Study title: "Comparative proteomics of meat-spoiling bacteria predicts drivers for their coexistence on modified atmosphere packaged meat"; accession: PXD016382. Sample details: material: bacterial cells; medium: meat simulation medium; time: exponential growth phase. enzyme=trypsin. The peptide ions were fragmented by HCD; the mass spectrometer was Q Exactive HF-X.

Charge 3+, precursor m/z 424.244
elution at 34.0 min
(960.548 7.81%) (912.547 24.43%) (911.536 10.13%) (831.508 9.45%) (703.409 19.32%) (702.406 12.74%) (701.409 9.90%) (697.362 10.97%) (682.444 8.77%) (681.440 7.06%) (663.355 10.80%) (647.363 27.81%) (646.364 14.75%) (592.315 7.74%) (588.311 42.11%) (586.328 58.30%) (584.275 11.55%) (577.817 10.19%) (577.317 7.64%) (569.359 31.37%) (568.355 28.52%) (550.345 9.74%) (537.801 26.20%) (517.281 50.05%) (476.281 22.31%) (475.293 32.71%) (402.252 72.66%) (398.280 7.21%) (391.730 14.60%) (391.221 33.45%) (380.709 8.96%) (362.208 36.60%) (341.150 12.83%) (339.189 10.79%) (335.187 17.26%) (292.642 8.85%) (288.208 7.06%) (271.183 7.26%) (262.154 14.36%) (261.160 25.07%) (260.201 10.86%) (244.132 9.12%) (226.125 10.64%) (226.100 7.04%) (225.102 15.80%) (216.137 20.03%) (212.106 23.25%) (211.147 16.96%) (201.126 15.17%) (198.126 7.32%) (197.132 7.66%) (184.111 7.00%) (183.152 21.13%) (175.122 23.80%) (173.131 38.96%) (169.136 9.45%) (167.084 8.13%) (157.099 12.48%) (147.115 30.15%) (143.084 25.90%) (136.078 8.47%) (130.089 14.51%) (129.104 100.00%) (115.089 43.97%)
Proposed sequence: VPNEKDILTNK
Conf.: almost certain, 99%
Elemental formula: C55H95N15O19 | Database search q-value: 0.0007 | Neutral mass: 1269.710 Da
Explained peaks: y1-H2O at 129.104 | y1-NH3 at 130.089 | y1 at 147.115 | a2 at 169.136 | b2 at 197.132 | y2-NH3 at 244.132 | y2 at 261.160 | int(PNE) at 341.150 | y3 at 362.208 | y10+++ at 391.221 | y4 at 475.293 | y9++ at 537.801 | y10-H2O++ at 577.317 | y10-NH3++ at 577.817 | int(PNEKD) at 584.275 | y10++ at 586.328 | int(PNEKDI) at 697.362 | y6 at 703.409 | y7 at 831.508 | y8 at 960.548
Probable co-eluting peptide: AASKPIIADGGIR/3 at m/z 423.59, with b2 at 143.084 | y1 at 175.122 | y2 at 288.208 | y4 at 402.252 | y5 at 517.281 | b6 at 568.355 | b7 at 681.440 | y7 at 701.409